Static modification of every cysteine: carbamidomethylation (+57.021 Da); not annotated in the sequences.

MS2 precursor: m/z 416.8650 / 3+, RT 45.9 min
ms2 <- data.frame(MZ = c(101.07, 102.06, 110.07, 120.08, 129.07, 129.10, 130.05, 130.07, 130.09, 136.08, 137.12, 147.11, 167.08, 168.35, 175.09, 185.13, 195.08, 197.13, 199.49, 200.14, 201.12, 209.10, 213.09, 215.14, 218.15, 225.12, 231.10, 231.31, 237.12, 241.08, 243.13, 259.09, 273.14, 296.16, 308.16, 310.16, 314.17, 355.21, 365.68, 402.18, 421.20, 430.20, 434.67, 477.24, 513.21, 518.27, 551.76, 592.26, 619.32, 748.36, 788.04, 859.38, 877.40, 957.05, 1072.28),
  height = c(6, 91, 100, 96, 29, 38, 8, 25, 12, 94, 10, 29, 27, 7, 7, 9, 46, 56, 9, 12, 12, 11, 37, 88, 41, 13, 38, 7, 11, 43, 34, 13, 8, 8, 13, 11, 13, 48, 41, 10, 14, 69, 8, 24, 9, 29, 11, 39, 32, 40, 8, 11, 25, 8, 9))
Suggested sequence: EELEQ(+0.98)TYHAK (confidence 99%)
PTMs: deamidation on Q5 | Chemical formula: C54H81N13O21 | Matched intensity: 64% | Backbone bonds with an ion: 8 of 9 | Protein match: Lamin-B1 (LMNB1, P20700) | Location: 262-271 | Precursor neutral mass: 1247.573 Da | Stretches of unproven order: none
Peak assignments:
102.06 → a(1)
110.07 → immonium H
129.10 → y(1)-H2O
130.09 → y(1)-NH3
136.08 → immonium Y
147.11 → y(1)
200.14 → y(2)-H2O
201.12 → y(2)-NH3
209.10 → int(HA)
215.14 → int(EL-CO)
218.15 → y(2)
225.12 → int(EL-H2O)
231.10 → a(2)
241.08 → b(2)-H2O
243.13 → int(EL)
259.09 → b(2)
310.16 → y(5)^2
355.21 → y(3)
365.68 → y(6)-H2O^2
402.18 → int(TYH)
430.20 → y(7)-H2O^2
518.27 → y(4)
551.76 → y(9)-NH3^2
619.32 → y(5)
748.36 → y(6)
859.38 → y(7)-H2O
877.40 → y(7)

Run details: Derived from Homo sapiens. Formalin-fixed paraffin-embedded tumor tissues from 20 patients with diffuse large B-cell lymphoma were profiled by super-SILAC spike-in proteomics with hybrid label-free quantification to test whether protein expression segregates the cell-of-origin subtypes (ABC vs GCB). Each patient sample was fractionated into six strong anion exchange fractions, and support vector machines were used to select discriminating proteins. Conditions of this sample: material: formalin-fixed paraffin-embedded tumor tissue; clinical group: diffuse large B-cell lymphoma; mixed: patient tumor and super-SILAC cell line standard; extract: tryptic peptides, strong anion exchange fractionation. Protease for the digest: trypsin. Dissociation method: HCD.